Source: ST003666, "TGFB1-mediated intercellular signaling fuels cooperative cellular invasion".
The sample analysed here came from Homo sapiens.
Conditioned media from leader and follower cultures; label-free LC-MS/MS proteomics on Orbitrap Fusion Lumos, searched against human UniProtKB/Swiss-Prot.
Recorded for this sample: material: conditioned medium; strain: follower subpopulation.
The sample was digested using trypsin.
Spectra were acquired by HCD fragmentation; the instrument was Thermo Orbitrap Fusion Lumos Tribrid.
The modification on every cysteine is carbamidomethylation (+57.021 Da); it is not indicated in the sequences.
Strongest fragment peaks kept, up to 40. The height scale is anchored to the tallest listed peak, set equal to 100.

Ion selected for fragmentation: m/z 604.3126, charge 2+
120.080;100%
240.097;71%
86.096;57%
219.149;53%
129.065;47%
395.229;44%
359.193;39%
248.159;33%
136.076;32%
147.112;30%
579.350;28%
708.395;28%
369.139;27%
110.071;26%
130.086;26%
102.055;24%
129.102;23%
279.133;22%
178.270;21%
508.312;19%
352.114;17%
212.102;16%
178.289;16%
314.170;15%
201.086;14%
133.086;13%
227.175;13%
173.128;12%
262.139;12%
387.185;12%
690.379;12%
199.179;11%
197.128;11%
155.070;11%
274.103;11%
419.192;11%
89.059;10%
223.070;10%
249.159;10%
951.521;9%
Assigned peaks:
- 147.112: y1
- 248.159: y2
- 395.229: y3
- 508.312: y4
- 579.350: y5
- 708.395: y6
- 129.102: y1-H2O
- 130.086: y1-NH3
- 690.379: y6-H2O
- 240.097: b2-H2O
- 369.139: b3-H2O
- 102.055: a1
- 201.086: internal-EA
- 314.170: internal-LEA
- 86.096: Imm-L/I
- 120.080: Imm-F
Shortlist:
#1 EQELEALFTK, probability 0.99
Intensity explained: 55%
Stretches of unproven order: E1-L4